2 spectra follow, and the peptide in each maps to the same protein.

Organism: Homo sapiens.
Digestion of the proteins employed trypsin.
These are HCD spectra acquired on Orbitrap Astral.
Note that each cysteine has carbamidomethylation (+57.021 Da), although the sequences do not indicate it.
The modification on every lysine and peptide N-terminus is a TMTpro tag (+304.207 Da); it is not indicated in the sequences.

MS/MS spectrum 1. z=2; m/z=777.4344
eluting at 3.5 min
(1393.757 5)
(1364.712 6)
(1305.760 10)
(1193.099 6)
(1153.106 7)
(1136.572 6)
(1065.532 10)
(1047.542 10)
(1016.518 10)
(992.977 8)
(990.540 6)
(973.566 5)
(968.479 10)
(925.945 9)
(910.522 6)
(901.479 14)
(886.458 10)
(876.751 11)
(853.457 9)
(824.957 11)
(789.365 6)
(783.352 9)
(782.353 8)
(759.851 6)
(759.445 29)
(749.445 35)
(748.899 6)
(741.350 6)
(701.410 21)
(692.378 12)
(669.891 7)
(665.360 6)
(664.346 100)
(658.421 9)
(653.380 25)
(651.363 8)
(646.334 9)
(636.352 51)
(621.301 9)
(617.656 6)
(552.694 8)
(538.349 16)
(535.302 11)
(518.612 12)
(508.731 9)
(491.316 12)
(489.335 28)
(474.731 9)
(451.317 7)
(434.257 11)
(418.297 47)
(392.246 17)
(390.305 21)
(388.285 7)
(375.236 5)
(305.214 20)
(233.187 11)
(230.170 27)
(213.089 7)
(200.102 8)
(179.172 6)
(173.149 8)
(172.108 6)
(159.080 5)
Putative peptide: LAPDAEDSK 0.99
Fragment annotation: 305.214 -> cleaved tag, 390.305 -> a1+, 418.297 -> b1+, 451.317 -> y1+, 489.335 -> b2+, 538.349 -> y2+, 636.352 -> y3-NH3+, 653.380 -> y3+, 701.410 -> b4+, 853.457 -> y5+, 968.479 -> y6+, 1016.518 -> b7+, 1065.532 -> y7+, 1136.572 -> y8+

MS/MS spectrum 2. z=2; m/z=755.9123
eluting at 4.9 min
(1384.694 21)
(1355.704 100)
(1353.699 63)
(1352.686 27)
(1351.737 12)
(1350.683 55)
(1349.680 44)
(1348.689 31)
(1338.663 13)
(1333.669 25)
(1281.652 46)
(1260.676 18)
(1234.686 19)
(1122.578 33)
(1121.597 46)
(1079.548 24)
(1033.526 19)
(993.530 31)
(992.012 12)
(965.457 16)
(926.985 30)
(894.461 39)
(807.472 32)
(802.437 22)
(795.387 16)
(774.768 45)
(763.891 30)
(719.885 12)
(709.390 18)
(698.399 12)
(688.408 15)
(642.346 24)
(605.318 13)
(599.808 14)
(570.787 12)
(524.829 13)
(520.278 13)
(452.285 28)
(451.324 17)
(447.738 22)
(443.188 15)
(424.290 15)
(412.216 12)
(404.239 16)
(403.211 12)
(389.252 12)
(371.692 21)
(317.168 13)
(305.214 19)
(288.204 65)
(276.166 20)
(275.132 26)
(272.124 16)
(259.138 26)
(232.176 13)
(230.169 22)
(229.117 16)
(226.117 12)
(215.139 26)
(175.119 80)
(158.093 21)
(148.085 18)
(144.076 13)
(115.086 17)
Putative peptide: FQENAVEITR 0.99
Fragment annotation: 158.093 -> y1-NH3+, 175.119 -> y1+, 259.138 -> y2-NH3+, 276.166 -> y2+, 305.214 -> cleaved tag, 389.252 -> y3+, 424.290 -> a1+, 443.188 -> internal QENA, 452.285 -> b1+, 688.408 -> y6+, 709.390 -> b3+, 802.437 -> y7+, 894.461 -> b5+, 993.530 -> b6+, 1122.578 -> b7+

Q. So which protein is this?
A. Laminin subunit alpha-1 (LAMA1, P25391).